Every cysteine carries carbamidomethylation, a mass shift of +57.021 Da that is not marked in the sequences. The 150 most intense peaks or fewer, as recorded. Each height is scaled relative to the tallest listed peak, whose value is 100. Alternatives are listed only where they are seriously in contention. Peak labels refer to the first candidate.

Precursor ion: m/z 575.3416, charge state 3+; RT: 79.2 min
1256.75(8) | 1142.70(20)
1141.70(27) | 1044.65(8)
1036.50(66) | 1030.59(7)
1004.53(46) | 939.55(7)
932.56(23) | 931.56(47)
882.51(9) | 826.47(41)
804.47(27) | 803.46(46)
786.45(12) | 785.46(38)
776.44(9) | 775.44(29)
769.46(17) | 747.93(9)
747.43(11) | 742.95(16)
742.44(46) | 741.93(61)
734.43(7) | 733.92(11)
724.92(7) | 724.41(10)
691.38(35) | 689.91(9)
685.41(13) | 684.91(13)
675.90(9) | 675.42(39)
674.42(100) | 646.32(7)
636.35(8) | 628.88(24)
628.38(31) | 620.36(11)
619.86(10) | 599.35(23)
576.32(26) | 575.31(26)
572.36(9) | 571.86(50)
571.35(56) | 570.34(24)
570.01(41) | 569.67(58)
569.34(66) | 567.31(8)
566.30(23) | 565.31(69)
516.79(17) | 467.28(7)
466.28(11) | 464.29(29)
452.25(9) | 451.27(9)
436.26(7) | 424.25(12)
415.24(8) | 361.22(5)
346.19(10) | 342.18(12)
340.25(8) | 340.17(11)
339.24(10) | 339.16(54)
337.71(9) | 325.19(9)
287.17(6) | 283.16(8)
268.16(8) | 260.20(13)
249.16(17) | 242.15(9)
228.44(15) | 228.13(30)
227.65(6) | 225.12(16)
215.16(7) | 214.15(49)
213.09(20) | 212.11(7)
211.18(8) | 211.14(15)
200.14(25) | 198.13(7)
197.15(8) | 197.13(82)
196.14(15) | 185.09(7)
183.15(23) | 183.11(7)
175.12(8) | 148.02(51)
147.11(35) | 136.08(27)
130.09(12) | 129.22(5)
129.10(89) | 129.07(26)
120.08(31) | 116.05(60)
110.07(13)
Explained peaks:
ion	m/z
imm(F)	120.08
y1-H2O	129.10
y1-NH3	130.09
y1	147.11
int PL-CO	183.15
int IN-CO	200.14
int PL	211.14
a2	214.15
a2 iso1	215.16
b2-NH3	225.12
int IN	228.13
b2	242.15
y2	260.20
int LNP	325.19
y6 2+	337.71
b3-NH3	339.16
int PLK	339.24
b3-NH3 iso1	340.17
int NLN	342.18
int PLGF	415.24
b4-H2O	451.27
b4-NH3	452.25
y4	464.29
y8 2+	466.28
b9-H2O 2+	516.79
b5-H2O	565.31
parent-H2O 3+	569.34
parent-H2O 3+ iso1	569.67
parent-H2O 3+ iso2	570.01
parent-H2O 3+ iso3	570.34
y10 2+	571.35
y10 2+ iso1	571.86
y10 2+ iso2	572.36
y11-NH3 2+	619.86
y11-NH3 2+ iso1	620.36
y11 2+	628.38
y11 2+ iso1	628.88
y6	674.42
y6 iso1	675.42
y12-H2O 2+	675.90
y12 2+	684.91
y12 2+ iso1	685.41
b13-NH3 2+	724.41
y13 2+	741.93
y13 2+ iso1	742.44
y13 2+ iso2	742.95
b7-H2O	775.44
y7-H2O	785.46
y7-NH3	786.45
y7	803.46
y7 iso1	804.47
y8	931.56
y8 iso1	932.56
y9	1044.65
y10	1141.70
y10 iso1	1142.70
Best match: QINLNPLKEPLGFIK - near certain
Mods: none
Formula: C81H134N20O21
Precursor mass error: -0.2 ppm
Intensity explained: 64%
Bonds covered: 11 of 14
Peptide ends: one end was not made by the enzyme

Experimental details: Material from Rattus norvegicus was analysed. Recorded for this sample: material: decellularized polycaprolactone fiber reinforced biotube. Enzymatic digestion was performed using trypsin. Peptides were fragmented with HCD and the spectra were recorded on Orbitrap Fusion.